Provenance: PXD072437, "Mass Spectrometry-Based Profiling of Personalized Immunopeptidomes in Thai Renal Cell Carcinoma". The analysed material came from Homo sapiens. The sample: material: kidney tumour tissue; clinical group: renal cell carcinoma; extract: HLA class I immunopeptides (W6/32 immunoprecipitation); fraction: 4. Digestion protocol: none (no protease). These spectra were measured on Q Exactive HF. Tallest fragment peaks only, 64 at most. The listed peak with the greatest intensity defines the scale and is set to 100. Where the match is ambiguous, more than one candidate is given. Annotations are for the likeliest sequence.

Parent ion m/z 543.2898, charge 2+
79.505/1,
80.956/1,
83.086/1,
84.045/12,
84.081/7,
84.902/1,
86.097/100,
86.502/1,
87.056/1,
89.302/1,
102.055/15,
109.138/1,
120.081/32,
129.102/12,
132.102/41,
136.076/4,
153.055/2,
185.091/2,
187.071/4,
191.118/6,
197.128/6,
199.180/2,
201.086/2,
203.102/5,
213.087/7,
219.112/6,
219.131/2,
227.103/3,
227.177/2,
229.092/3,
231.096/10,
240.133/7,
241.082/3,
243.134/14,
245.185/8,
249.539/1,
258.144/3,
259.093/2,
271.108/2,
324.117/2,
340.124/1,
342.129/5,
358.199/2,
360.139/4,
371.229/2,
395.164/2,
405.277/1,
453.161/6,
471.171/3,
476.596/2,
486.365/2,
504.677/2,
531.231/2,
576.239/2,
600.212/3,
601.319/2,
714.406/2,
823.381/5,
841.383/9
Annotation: 132.102 = y1 +L; 245.185 = y2 +L; 486.365 = y4 +KI; 241.082 = b2 +(-17.03)-QE; 342.129 = b3 +T; 471.171 = b4 +E; 600.212 = b5 +E; 841.383 = b7 +KI; 227.177 = y2-H2O; 324.117 = b3-H2O; 453.161 = b4-H2O; 823.381 = b7-H2O; 84.045 = a1; 213.087 = a2; 203.102 = internal ET-CO; 231.096 = internal ET; 240.133 = internal EK-H2O; 258.144 = internal EK; 259.093 = internal EE; 360.139 = internal ETE; 371.229 = internal EKI; 84.081 = imm(K-NH3); 86.097 = imm(L/I); 102.055 = imm(E)
Top hit: (-17.03)-QETEEKILL
P(correct): 0.99
Mods: cyclisation to pyroglutamate on the N-terminus; Elemental formula: C48H80N10O18; Monoisotopic mass: 1084.5652 Da; Precursor mass error: -0.1 ppm; Protein: SWI/SNF-related matrix-associated actin-dependent regulator of chromatin subfamily A member 2 (SMARCA2, P51531); Protein positions: 654-662; Organism: Homo sapiens; Neutral mass: 1084.565 Da; Order not fixed by the main ion series: Q1-E2, K6-I7